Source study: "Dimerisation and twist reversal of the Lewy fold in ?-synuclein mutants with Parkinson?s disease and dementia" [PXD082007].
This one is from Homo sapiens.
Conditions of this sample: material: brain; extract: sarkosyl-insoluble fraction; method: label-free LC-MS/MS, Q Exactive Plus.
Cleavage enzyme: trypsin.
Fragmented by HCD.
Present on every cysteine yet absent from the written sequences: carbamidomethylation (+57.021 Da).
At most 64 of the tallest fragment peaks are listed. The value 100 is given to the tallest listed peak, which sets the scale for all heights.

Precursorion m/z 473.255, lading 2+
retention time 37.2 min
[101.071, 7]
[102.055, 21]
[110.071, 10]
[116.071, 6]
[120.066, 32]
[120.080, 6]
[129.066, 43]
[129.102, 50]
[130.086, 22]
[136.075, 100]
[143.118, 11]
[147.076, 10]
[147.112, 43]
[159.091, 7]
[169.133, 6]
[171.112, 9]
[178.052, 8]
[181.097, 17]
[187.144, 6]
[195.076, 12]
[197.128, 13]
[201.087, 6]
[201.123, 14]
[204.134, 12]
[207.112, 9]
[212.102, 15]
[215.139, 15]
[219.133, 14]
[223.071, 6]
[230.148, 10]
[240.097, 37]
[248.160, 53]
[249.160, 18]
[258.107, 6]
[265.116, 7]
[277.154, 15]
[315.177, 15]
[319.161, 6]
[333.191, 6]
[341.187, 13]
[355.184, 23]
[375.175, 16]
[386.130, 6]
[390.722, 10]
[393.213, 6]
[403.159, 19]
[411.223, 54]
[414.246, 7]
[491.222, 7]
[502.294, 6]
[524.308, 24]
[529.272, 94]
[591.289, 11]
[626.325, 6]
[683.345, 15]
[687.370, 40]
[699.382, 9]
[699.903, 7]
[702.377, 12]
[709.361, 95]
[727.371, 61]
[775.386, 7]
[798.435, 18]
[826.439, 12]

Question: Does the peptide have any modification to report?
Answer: No modification to report.

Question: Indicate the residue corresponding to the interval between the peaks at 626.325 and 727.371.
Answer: The residue matching the gap of 101.046 is threonine (T), residue mass 101.048.

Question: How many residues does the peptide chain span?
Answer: Peptide length = 9 residues.

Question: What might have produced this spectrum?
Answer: RSGLDPTVT
Probability: 0.99
Next best: none found

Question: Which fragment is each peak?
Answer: 102.06 y1-18 | 120.07 y1 | 201.12 y2-18 | 219.13 y2 | 355.18 b7-18(2+) | 414.25 b4 | 529.27 b5 | 626.33 b6 | 699.38 a7 | 709.36 b7-18 | 727.37 b7 | 826.44 b8